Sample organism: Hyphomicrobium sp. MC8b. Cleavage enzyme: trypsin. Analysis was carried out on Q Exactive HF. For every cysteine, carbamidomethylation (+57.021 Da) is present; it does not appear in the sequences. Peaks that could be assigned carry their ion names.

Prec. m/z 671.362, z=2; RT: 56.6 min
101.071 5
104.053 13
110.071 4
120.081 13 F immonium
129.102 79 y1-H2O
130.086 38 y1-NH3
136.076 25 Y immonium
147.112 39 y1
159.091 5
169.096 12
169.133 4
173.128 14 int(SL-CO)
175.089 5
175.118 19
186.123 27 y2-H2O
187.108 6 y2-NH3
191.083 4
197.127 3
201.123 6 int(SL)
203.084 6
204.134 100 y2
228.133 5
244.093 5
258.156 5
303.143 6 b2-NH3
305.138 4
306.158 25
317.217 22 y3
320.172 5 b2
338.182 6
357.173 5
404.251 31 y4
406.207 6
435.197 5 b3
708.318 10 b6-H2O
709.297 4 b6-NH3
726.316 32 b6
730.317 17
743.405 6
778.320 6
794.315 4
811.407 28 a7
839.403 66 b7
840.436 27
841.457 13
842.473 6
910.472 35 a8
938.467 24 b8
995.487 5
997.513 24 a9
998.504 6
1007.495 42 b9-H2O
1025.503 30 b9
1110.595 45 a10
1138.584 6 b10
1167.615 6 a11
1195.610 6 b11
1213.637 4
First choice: YRDFGSLVSLGK [firm, 99%]
Elemental formula: C61H96N16O18 | Theoretical neutral mass: 1340.7089 Da | Share of listed intensity explained: 77% | Bond coverage: 8 of 11 | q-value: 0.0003 | Precursor neutral mass: 1340.709 Da